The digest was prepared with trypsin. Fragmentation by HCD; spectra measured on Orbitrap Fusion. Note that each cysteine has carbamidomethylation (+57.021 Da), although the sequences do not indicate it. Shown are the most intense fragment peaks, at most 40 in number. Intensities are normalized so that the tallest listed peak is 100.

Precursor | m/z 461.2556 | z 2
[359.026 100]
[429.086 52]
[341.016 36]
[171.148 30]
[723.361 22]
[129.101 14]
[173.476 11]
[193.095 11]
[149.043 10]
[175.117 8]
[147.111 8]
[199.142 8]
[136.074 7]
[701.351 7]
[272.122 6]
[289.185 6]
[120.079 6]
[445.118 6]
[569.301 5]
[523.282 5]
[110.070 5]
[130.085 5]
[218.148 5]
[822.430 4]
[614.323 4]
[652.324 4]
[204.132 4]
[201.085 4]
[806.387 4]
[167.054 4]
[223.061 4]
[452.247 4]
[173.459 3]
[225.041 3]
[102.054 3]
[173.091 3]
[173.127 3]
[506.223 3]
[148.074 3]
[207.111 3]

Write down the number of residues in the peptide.
Residue count: 9.

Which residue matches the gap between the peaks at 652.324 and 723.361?
Between the peaks lies a gap of 71.037, matching alanine (A), for which the residue mass is 71.037.

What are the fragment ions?
147.111 → y_1
218.148 → y_2
289.185 → y_3
452.247 → y_4
523.282 → y_5
652.324 → y_6
723.361 → y_7
822.430 → y_8
199.142 → b_2
129.101 → y_1-H2O
130.085 → y_1-NH3
171.148 → a_2
272.122 → int AEA
102.054 → E immonium
136.074 → Y immonium

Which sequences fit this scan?
- VVAEAYAAK 99%

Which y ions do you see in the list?
y1, y2, y3, y4, y5, y6, y7 and y8.

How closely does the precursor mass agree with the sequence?
The error is -0.1 ppm, given a calculated m/z of 461.2556.

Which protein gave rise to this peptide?
Peptidase inhibitor 16 (H4Q32_015402, A0ABQ8LFG0), residues 60 to 68.